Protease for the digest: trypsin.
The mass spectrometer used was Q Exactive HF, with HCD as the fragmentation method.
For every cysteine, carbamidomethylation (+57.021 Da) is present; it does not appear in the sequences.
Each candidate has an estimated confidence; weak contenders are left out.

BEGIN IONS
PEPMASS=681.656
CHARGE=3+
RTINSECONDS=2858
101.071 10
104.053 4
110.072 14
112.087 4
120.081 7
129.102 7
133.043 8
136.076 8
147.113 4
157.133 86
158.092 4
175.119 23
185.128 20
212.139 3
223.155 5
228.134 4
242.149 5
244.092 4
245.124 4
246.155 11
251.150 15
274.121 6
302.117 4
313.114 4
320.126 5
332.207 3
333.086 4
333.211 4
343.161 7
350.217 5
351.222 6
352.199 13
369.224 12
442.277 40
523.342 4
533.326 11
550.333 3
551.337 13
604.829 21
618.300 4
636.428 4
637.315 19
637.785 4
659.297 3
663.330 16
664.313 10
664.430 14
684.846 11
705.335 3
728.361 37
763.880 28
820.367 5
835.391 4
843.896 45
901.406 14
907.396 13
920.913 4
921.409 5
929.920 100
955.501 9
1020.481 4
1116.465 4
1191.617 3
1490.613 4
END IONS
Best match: AIGDCASCPRPEGGFVPPR (0.99)
Formula: C86H135N27O27S2
Theoretical neutral mass: 2041.9462 Da
Intensity explained: 60%
Bonds covered: 10 of 18
Cleavage: one end was not made by the enzyme
Residues the ladder does not order: A1-I2, P9-R10, P11-V16
Assignments: 112.09: imm. R-NH3, 120.08: imm. F, 133.04: imm. C(cam), 157.13: a2, 158.09: y1-NH3, 175.12: y1, 185.13: b2, 242.15: b3, 244.09: internal-EGG, 333.09: internal-GDC, 352.20: y3-NH3, 369.22: y3, 604.83: y11^2+, 684.85: y12^2+, 728.36: y13^2+, 763.88: y14^2+, 843.90: y15^2+, 901.41: y16^2+, 920.91: y17-H2O^2+, 921.41: y17-NH3^2+, 929.92: y17^2+, 955.50: y9, 1191.62: y11-NH3